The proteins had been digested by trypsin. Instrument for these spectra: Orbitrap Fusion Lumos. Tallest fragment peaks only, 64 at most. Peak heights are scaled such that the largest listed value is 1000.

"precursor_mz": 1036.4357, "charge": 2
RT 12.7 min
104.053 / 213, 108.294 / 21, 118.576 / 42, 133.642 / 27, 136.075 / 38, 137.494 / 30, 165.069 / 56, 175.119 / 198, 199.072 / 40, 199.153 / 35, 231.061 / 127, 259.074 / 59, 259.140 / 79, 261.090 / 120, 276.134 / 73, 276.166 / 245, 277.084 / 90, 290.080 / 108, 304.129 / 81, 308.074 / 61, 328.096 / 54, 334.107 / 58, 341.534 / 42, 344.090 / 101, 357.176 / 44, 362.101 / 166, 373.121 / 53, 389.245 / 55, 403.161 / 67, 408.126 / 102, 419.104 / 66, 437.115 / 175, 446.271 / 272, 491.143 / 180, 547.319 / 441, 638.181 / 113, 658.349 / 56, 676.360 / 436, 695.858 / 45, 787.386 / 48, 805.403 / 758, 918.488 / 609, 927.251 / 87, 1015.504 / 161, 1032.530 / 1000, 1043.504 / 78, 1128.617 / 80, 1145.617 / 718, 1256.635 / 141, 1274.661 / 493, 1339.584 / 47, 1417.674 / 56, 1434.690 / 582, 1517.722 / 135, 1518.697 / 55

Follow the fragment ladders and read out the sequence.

With a charge of 2+, the precursor at m/z 1036.4357 amounts to 2070.857 Da as a neutral molecule.

y series from the C-terminal end, starting value H2O + H+ (19.018):
y1 175.119: +156.101 = R
y2 276.166: +101.047 = T
y4 446.271: +170.105 = tentatively A + V, or G + L/I, order unknown
y5 547.319: +101.048 = T
y6 676.360: +129.041 = E
y7 805.403: +129.043 = E
y8 918.488: +113.085 = L/I
y9 1032.530: +114.042 = N
y10 1145.617: +113.087 = L/I
y11 1274.661: +129.044 = E
y12 1434.690: +160.029 = C(+57.02)
Taking the last y ion from MH+ leaves 637.17 = an unresolved gap

For the b series, read from the N-terminus and start from a proton (1.007):
b2 231.061: +230.054 = a mass that would fit D + D
b3 362.101: +131.040 = M
b4 491.143: +129.042 = E
b5 638.181: +147.038 = M(+15.99)
b7 927.251: +289.070 = tentatively C(+57.02) + E, order unknown

Partial sequence: <gap 230.054>MEM(ox)C(cam)ELNLEET<gap 170.105>TR. Leu and Ile weigh the same, so both are written L.

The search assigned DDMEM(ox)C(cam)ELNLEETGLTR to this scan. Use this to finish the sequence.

230.054 = DD (calculated 230.054)
170.105 = GL (calculated 170.106)
The peptide's calculated mass is 2070.854 Da.

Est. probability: 0.99
Assigned peaks: y1+ 175.119, y2+ 276.166, y4+ 446.271, y5+ 547.319, y6+ 676.360, y7+ 805.403, y8+ 918.488, y9+ 1032.530, y10+ 1145.617, y11+ 1274.661, y12+ 1434.690, b2+ 231.061, b3+ 362.101, b4+ 491.143, b5+ 638.181, b7+ 927.251, y2-NH3+ 259.140, y6-H2O+ 658.349, y7-H2O+ 787.386, y9-NH3+ 1015.504, y11-H2O+ 1256.635, y13-CH4SO+ 1517.722, b3-H2O+ 344.090, a3+ 334.107, int. EM(ox)-H2O 259.074, int. ME 261.090, int. EM(ox) 277.084, int. C(cam)E 290.080, int. M(ox)C(cam) 308.074, int. ELN 357.176, int. C(cam)EL 403.161, int. MEM(ox) 408.126, int. EM(ox)C(cam)-H2O 419.104, int. EM(ox)C(cam) 437.115, M immonium 104.053